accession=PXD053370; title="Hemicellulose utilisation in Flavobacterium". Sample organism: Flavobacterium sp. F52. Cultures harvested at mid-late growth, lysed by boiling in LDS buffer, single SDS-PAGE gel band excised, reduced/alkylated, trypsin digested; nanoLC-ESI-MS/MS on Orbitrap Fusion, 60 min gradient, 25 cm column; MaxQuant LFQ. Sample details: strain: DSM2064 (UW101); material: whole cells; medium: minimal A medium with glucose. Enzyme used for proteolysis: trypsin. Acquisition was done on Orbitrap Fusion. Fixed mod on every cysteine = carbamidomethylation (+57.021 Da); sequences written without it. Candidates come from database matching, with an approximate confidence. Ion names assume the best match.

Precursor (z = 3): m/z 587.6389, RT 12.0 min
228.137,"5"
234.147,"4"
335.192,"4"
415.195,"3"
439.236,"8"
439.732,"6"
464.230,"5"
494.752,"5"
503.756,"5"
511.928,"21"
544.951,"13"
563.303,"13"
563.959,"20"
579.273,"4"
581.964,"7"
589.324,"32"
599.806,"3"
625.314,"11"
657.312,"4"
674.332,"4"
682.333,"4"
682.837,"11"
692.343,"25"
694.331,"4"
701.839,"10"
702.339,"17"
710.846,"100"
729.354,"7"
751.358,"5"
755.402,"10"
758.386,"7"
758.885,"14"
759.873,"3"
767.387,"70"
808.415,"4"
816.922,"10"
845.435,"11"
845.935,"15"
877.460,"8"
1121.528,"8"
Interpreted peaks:
- y2, 234.147
- y3, 335.192
- y4, 464.230
- y5, 563.303
- y6, 692.343
- y8, 877.460
- y8^2, 439.236
- y9^2, 503.756
- y10, 1121.528
- y11^2, 625.314
- y12^2, 682.333
- y13^2, 710.846
- y14^2, 767.387
- y14^3, 511.928
- y15^2, 816.922
- y15^3, 544.951
- y16^2, 845.435
- y16^3, 563.959
- b3, 228.137
- b8, 755.402
- b12^2, 599.806
- y6-18, 674.332
- y9-18^2, 494.752
- y13-18^2, 701.839
- y13-17^2, 702.339
- y14-18^2, 758.386
- y14-17^2, 758.885
- y15-17^2, 808.415
- parent-17^3, 581.964
- GNKD internal, 415.195
- y16^2 M+1, 845.935
Proposed peptide: AGVIGNKDEGKEVETSK
How sure: 0.99
Formula: C73H125N21O29 | Precursor mass error: -0.2 ppm | Explained intensity: 86% | Order taken from the database: G10-K11, S16-K17